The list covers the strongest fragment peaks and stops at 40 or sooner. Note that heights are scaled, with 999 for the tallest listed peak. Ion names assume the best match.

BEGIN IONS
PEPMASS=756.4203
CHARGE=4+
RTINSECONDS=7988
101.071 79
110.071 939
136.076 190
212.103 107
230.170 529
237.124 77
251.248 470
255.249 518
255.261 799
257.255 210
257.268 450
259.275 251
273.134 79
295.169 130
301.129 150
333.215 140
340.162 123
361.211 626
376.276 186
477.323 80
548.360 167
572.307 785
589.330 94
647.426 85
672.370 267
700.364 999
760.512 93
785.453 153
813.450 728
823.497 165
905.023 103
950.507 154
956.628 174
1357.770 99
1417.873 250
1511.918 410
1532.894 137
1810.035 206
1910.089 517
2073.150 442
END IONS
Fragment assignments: 101.071 = imm. Q, 110.071 = imm. H, 136.076 = imm. Y, 212.103 = internal PN, 230.170 = cleaved tag, 273.134 = internal HY-CO, 301.129 = internal HY, 333.215 = a1, 340.162 = internal PNQ, 361.211 = b1, 376.276 = y1, 477.323 = y2, 548.360 = y3, 572.307 = b3, 647.426 = y4, 672.370 = a4, 700.364 = b4, 760.512 = y5, 785.453 = a5, 813.450 = b5, 823.497 = y13++, 905.023 = y14++, 950.507 = b6, 956.628 = y7, 1417.873 = y11, 1532.894 = y12, 1910.089 = y15, 2073.150 = y16
Possible identities: {"[+229.1629]-MPNQLHYTYLDTFGRPVLVATK[+229.1629]": "near certain, 99%"}
Modified residues: a TMT 6/10/11-plex tag on the N-terminus and a TMT 6/10/11-plex tag on K22
Mass error: +0.2 ppm
Matched intensity: 69%
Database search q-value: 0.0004
Order taken from the database: P2-N3, T12-R15, P16-V17

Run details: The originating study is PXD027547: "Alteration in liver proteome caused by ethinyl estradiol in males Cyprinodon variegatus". In terms of species, the sample is from Cyprinodon variegatus. Recorded for this sample: run type: fraction series; material: liver; sex: male; TMT mix: 5 ethinyl estradiol 100 ng/L pools and 5 solvent control (DMSO) pools; time: 7 days exposure. Cleaved with trypsin. Acquisition instrument: LTQ Orbitrap Elite.